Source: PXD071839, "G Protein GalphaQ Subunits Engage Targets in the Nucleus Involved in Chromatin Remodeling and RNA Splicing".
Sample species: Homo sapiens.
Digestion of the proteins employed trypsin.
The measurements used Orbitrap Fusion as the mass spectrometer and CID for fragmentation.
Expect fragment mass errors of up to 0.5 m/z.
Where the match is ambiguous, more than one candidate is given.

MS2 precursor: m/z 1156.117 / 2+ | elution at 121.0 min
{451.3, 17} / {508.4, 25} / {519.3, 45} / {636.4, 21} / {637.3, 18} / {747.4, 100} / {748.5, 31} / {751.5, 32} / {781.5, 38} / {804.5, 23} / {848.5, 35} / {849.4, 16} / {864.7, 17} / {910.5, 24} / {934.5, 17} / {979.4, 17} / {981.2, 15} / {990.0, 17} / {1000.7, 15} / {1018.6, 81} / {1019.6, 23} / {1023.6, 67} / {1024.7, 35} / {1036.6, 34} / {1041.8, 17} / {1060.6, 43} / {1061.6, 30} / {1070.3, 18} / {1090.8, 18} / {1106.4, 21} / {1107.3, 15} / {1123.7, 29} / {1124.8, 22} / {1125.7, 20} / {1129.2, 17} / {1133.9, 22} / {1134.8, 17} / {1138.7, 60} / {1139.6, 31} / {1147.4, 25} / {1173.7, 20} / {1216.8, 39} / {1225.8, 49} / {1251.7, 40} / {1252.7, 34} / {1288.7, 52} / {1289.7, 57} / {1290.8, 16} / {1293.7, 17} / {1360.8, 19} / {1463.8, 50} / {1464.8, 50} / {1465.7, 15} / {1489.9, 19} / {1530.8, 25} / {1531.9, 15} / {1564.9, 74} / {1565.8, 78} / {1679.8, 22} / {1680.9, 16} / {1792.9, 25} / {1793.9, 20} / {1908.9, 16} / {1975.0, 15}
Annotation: y1 = 451.3, y2 = 508.4, y5 = 781.5, y6 = 910.5, y7 = 1023.6, y8 = 1138.7, y9 = 1251.7, y11 = 1463.8, y12 = 1564.9, y13 = 1679.8, y14 = 1792.9, b2 = 519.3, b4 = 747.4, b5 = 848.5, b7 = 1060.6, b8 = 1173.7, b9 = 1288.7, b11 = 1530.8, precursor-H2O 2+ = 1147.4, b4 iso1 = 748.5, b5 iso1 = 849.4, y7 iso1 = 1024.7, b7 iso1 = 1061.6, y8 iso1 = 1139.6, y9 iso1 = 1252.7, y11 iso1 = 1464.8, b11 iso1 = 1531.9, y12 iso1 = 1565.8, y13 iso1 = 1680.9, y14 iso1 = 1793.9
Leading candidate: [TMTpro]-VDIDTPDIN[Deamidated]IEGSEGK[TMTpro]
How sure: near certain, 99%
Formula: C87[13C]14H165N19[15N]4O37 | Theoretical neutral mass: 2310.2088 Da | Bonds covered: 11 of 15 | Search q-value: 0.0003